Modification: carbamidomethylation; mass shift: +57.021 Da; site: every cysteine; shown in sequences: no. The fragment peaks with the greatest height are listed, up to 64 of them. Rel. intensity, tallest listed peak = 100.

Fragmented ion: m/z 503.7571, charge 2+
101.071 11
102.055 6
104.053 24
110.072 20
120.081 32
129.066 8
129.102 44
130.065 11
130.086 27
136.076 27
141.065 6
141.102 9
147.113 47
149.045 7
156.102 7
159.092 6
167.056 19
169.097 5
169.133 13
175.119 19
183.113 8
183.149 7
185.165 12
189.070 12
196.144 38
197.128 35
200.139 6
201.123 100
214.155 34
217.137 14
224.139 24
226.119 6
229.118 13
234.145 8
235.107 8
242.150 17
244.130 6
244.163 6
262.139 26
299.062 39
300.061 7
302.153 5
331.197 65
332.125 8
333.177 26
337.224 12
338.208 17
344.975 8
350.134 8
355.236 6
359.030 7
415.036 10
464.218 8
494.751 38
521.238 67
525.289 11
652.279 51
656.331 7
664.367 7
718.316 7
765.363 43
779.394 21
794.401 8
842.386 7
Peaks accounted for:
y1 147.113
y2 262.139
y3 333.177
y4 464.218
y5 521.238
y6 652.279
y7 765.363
b2 242.150
b3 355.236
y1-H2O 129.102
y1-NH3 130.086
y2-H2O 244.130
b2-H2O 224.139
b3-H2O 337.224
b3-NH3 338.208
b5-H2O 525.289
b6-H2O 656.331
b8-H2O 842.386
a1 101.071
a2 214.155
p-H2O^2 494.751
MG internal 189.070
LMG internal 302.153
Imm-M 104.053
Call: QLLMGMADK
Confidence in the match: 99%
Also possible: n/a
PTMs: none | Chemical formula: C42H75N11O13S2 | Monoisotopic mass: 1005.4987 Da | Precursor error: +0.9 ppm | Matched intensity: 47% | Cleavages seen: 7 of 8 | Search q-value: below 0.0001 | Protein match: Sorting nexin-30 (SNX30, Q5VWJ9) | Order not shown by the fragments: Q1-L2

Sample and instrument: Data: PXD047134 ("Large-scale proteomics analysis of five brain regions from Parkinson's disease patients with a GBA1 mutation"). This one is from Homo sapiens. Enzyme used for proteolysis: trypsin. Which instrument and fragmentation? Q Exactive HF and HCD.